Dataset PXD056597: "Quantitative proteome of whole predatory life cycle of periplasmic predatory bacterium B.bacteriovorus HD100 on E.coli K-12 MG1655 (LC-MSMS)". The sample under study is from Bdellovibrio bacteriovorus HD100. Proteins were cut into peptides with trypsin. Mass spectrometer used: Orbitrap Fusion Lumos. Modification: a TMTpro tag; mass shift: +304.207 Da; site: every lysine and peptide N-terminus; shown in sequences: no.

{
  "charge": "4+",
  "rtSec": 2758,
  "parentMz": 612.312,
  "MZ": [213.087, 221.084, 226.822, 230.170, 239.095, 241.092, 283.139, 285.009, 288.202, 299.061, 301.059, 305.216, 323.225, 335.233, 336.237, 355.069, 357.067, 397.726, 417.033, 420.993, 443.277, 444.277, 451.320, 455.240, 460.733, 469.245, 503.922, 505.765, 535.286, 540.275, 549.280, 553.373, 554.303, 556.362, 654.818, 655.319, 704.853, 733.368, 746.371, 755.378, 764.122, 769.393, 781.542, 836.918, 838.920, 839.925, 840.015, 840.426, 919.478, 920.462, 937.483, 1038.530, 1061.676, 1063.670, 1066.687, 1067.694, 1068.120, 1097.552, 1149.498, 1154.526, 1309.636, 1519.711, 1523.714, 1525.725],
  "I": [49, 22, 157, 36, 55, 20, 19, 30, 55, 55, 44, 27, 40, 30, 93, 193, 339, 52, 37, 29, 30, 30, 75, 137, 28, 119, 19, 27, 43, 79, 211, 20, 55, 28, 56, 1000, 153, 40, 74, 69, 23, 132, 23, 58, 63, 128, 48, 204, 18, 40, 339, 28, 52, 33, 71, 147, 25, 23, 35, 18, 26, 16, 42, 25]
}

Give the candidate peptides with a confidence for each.
RFADDTSPDVTPANTHELR (prob. 0.99)

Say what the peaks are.
* 213.09 = internal-PD
* 283.14 = internal-PAN
* 288.20 = y2
* 305.22 = cleaved tag
* 397.73 = b4 2+
* 455.24 = b5 2+
* 460.73 = y8-NH3 2+
* 469.25 = y8 2+
* 505.77 = b6 2+
* 540.28 = b7-H2O 2+
* 549.28 = b7 2+
* 554.30 = y4
* 655.32 = b9 2+
* 704.85 = b10 2+
* 746.37 = b11-H2O 2+
* 755.38 = b11 2+
* 769.39 = y6
* 840.43 = y7
* 919.48 = y8-H2O
* 920.46 = y8-NH3
* 937.48 = y8
* 1038.53 = y9
* 1097.55 = b7
* 1309.64 = b9

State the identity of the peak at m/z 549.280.
Ion b7 2+ is the peak at m/z 549.280: the first 7 residues (RFADDTS), charge 2+.